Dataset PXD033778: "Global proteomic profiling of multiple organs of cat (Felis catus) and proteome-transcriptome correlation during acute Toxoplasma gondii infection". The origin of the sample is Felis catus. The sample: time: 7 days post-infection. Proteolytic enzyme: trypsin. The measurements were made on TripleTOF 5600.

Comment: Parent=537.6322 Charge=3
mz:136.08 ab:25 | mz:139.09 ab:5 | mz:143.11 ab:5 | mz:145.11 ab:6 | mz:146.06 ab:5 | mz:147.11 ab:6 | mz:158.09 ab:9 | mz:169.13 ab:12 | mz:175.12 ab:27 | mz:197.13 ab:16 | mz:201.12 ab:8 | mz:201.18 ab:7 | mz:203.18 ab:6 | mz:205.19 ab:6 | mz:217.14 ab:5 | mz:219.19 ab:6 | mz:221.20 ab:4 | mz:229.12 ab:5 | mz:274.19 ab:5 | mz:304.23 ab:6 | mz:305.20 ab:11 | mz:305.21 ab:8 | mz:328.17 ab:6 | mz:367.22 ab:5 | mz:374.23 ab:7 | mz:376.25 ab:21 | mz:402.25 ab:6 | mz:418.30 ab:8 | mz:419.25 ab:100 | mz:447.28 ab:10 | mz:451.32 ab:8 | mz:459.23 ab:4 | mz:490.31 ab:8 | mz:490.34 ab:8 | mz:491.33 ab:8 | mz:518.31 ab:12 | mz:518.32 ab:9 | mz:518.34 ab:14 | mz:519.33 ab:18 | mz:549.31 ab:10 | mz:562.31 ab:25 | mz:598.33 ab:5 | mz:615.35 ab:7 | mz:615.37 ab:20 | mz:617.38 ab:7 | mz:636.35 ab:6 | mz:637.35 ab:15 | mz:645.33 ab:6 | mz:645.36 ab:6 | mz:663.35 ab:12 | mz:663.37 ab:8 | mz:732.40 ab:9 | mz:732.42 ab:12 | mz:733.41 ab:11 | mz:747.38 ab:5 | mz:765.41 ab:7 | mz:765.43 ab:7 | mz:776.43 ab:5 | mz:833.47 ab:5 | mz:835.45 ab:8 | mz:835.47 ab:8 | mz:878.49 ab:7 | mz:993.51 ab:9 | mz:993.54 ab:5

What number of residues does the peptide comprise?
It contains 12 residues.

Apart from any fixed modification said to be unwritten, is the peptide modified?
Affirmative: an iTRAQ 8-plex tag on the N-terminus.

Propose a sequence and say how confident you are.
1. (+304.21)-AADTIGYPVMIR (0.99)

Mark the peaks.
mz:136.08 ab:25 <Imm-Y> | mz:139.09 ab:5 <?> | mz:143.11 ab:5 <?> | mz:145.11 ab:6 <?> | mz:146.06 ab:5 <?> | mz:147.11 ab:6 <?> | mz:158.09 ab:9 <y1-NH3+> | mz:169.13 ab:12 <int PV-CO> | mz:175.12 ab:27 <y1+> | mz:197.13 ab:16 <int PV> | mz:201.12 ab:8 <?> | mz:201.18 ab:7 <?> | mz:203.18 ab:6 <?> | mz:205.19 ab:6 <?> | mz:217.14 ab:5 <?> | mz:219.19 ab:6 <?> | mz:221.20 ab:4 <?> | mz:229.12 ab:5 <?> | mz:274.19 ab:5 <?> | mz:304.23 ab:6 <?> | mz:305.20 ab:11 <?> | mz:305.21 ab:8 <?> | mz:328.17 ab:6 <?> | mz:367.22 ab:5 <?> | mz:374.23 ab:7 <?> | mz:376.25 ab:21 <b1+> | mz:402.25 ab:6 <?> | mz:418.30 ab:8 <?> | mz:419.25 ab:100 <y3+> | mz:447.28 ab:10 <b2+> | mz:451.32 ab:8 <?> | mz:459.23 ab:4 <?> | mz:490.31 ab:8 <?> | mz:490.34 ab:8 <?> | mz:491.33 ab:8 <?> | mz:518.31 ab:12 <?> | mz:518.32 ab:9 <y4+> | mz:518.34 ab:14 <?> | mz:519.33 ab:18 <?> | mz:549.31 ab:10 <?> | mz:562.31 ab:25 <b3+> | mz:598.33 ab:5 <y5-NH3+> | mz:615.35 ab:7 <?> | mz:615.37 ab:20 <y5+> | mz:617.38 ab:7 <?> | mz:636.35 ab:6 <?> | mz:637.35 ab:15 <?> | mz:645.33 ab:6 <?> | mz:645.36 ab:6 <?> | mz:663.35 ab:12 <?> | mz:663.37 ab:8 <b4+> | mz:732.40 ab:9 <?> | mz:732.42 ab:12 <?> | mz:733.41 ab:11 <?> | mz:747.38 ab:5 <?> | mz:765.41 ab:7 <?> | mz:765.43 ab:7 <?> | mz:776.43 ab:5 <b5+> | mz:833.47 ab:5 <b6+> | mz:835.45 ab:8 <y7+> | mz:835.47 ab:8 <?> | mz:878.49 ab:7 <?> | mz:993.51 ab:9 <?> | mz:993.54 ab:5 <?>
Likely also present: (+304.21)-NVVDLQSFQVR (3+, m/z 536.97): y2+ 274.19, y3+ 402.25, y4+ 549.31, y5+ 636.35, b4+ 732.42